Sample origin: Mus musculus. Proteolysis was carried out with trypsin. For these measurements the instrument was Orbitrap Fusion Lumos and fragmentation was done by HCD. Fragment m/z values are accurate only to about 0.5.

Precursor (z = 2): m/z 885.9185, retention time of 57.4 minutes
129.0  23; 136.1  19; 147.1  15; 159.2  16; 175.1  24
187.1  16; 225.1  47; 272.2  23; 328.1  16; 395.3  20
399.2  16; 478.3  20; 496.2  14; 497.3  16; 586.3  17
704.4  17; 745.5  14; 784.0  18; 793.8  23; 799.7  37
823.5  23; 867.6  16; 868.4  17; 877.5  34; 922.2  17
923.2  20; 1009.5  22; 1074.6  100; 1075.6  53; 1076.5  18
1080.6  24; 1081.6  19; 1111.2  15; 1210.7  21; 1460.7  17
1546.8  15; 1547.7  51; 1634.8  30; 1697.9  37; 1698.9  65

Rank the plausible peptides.
HSSSYEAWYFLQPR (prob. 0.99)

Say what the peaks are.
b2+ at 225.1 | y8+ at 1080.6 | y1+ at 175.1 | y2+ at 272.2 | y6+ at 823.5 | y7+ at 1009.5 | y8+ iso1 at 1081.6 | imm Y at 136.1 | imm W at 159.2 | b4+ at 399.2 | y12+ at 1546.8

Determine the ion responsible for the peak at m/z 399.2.
The ion b4+ accounts for m/z 399.2: the first 4 residues (HSSS), charge 1+.